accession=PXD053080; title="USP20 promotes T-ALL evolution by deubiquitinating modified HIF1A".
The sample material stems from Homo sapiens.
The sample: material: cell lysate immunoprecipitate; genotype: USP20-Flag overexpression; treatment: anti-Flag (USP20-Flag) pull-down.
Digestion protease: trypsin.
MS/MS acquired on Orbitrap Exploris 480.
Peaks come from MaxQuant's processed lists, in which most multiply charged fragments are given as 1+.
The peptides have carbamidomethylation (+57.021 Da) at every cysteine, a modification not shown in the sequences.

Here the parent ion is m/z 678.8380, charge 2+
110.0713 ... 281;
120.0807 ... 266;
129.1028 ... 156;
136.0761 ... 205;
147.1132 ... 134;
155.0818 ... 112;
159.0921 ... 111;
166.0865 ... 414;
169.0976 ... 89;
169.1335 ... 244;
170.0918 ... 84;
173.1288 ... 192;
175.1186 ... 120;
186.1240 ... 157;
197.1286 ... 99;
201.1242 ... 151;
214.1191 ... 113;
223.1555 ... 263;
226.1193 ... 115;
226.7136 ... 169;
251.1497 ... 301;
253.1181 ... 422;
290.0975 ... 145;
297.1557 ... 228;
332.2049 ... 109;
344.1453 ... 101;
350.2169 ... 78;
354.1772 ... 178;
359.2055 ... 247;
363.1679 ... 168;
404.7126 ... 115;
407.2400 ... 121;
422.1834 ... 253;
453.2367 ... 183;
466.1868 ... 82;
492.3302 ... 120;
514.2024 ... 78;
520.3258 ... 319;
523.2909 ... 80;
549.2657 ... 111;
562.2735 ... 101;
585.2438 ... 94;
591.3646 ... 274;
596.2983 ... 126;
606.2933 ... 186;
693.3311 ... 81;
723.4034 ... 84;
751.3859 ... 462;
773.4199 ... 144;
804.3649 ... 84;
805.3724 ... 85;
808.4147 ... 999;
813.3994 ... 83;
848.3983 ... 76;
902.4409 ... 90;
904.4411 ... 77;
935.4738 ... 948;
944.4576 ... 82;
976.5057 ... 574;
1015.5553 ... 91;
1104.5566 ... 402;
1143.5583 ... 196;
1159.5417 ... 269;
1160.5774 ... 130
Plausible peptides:
  HIVGIACGPAQSF - 99%
Modifications: only the fixed ones
Formula: C60H93N17O17S
Intensity explained: 55%
Source protein: E3 ubiquitin-protein ligase HERC2 (HERC2, O95714)
Position in protein: 762-774
Taxon: Homo sapiens
Neutral mass: 1355.661 Da
Peptide ends: one end was not made by the enzyme
Assignments: {"808.4147": "b8", "976.5057": "b10", "751.3859": "b7", "253.1181": "y2", "166.0865": "y1", "1104.5566": "b11", "520.3258": "b5", "251.1497": "b2", "110.0713": "H immonium", "591.3646": "b6", "120.0807": "F immonium", "223.1555": "a2", "297.1557": "internal PAQ", "606.2933": "y6", "453.2367": "b9(2+)", "354.1772": "internal GPAQ", "363.1679": "y3-18", "596.2983": "b12(2+)", "407.2400": "b4", "492.3302": "a5", "226.1193": "internal GPA", "404.7126": "b8(2+)", "155.0818": "internal GP", "549.2657": "y5", "332.2049": "b3-18", "169.0976": "internal PA", "350.2169": "b3"}